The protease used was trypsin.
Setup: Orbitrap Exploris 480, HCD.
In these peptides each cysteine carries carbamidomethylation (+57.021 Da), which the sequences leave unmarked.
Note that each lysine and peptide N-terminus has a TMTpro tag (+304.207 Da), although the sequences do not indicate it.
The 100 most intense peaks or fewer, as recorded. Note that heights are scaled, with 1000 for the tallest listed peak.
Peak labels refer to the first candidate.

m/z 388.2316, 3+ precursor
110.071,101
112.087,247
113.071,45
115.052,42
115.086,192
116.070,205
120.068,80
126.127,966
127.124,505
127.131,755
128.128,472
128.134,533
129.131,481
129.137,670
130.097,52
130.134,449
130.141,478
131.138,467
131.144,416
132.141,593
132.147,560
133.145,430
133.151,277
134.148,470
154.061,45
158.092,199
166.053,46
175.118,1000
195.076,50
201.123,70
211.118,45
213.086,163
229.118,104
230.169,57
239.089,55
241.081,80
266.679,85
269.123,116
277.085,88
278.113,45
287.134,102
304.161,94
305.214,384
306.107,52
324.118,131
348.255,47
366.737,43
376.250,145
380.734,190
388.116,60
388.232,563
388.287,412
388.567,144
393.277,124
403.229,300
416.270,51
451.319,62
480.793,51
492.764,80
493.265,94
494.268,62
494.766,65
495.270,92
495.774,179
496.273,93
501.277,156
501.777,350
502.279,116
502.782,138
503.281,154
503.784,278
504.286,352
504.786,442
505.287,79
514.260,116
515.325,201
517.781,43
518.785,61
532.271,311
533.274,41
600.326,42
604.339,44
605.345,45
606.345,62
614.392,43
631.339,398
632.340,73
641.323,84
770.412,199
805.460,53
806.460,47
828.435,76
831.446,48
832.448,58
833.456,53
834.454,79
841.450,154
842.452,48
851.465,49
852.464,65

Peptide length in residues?
It has 7 residues.

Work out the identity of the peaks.
175.118 y1+, 304.161 y2+, 403.229 y3+, 532.271 y4+, 631.339 y5+, 211.118 y5+++, 376.250 b1+, 266.679 b2++, 380.734 b4++, 158.092 y1-NH3+, 287.134 y2-NH3+, 514.260 y4-H2O+, 770.412 y6-NH3+, 515.325 b2-NH3+, 614.392 b3-NH3+, 348.255 a1+, 388.232 p+++, 112.087 imm. R-NH3, 305.214 cleaved tag, 126.127 reporter, 127.124 reporter, 127.131 reporter, 128.128 reporter, 128.134 reporter, 129.131 reporter, 129.137 reporter, 130.134 reporter, 130.141 reporter, 131.138 reporter, 131.144 reporter, 132.141 reporter, 132.147 reporter, 133.145 reporter, 133.151 reporter, 134.148 reporter, 388.567 p+++ iso1, 533.274 y4+ iso1, 632.340 y5+ iso1

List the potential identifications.
1. ARVEVER - 0.99